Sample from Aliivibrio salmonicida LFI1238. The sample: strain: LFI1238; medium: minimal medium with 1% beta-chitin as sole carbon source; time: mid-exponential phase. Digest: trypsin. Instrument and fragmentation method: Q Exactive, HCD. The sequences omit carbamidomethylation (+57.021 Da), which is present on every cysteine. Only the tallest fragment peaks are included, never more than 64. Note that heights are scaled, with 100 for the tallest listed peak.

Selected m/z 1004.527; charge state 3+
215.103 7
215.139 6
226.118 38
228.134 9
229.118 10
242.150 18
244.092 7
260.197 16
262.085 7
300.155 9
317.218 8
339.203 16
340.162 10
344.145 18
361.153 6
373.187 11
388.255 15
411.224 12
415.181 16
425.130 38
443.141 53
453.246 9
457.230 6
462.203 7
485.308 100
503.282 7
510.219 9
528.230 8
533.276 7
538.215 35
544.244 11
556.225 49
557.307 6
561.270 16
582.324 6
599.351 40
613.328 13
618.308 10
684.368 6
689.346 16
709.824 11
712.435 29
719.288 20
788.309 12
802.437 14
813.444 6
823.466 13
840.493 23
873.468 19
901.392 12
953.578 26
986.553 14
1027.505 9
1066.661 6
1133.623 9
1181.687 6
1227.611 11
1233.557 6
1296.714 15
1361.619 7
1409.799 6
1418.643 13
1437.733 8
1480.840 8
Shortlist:
1) (-17.03)-QDDTLYSIAKDQGIALDDLLQLNPQIK	99%
Modified residues: cyclisation to pyroglutamate on the N-terminus; Calculated monoisotopic mass: 3010.5499 Da; Species: Aliivibrio salmonicida; Precursor neutral mass: 3010.559 Da
Labelled peaks: 485.31 -> y4; 443.14 -> b4; 556.23 -> b5; 599.35 -> y5; 226.12 -> int PQ; 425.13 -> b4-H2O; 538.22 -> b5-H2O; 712.44 -> y6; 953.58 -> y8; 840.49 -> y7; 719.29 -> b6; 344.15 -> int LDD; 242.15 -> int LQ; 415.18 -> int ALDD; 339.20 -> int PQI; 260.20 -> y2; 388.26 -> y3; 1296.71 -> y11; 823.47 -> y7-NH3; 1418.64 -> b13; 901.39 -> b8-H2O; 788.31 -> b7-H2O; 709.82 -> b13 2+; 340.16 -> int NPQ; 229.12 -> int LD; 300.16 -> int ALD; 228.13 -> int LN; 453.25 -> int QLNP; 528.23 -> a5; 1480.84 -> y13; 1361.62 -> b12; 244.09 -> int DQ; 1066.66 -> y9; 582.32 -> y5-NH3; 1409.80 -> y12; 1233.56 -> b11; 215.14 -> int TL; 1181.69 -> y10; 457.23 -> int LDDL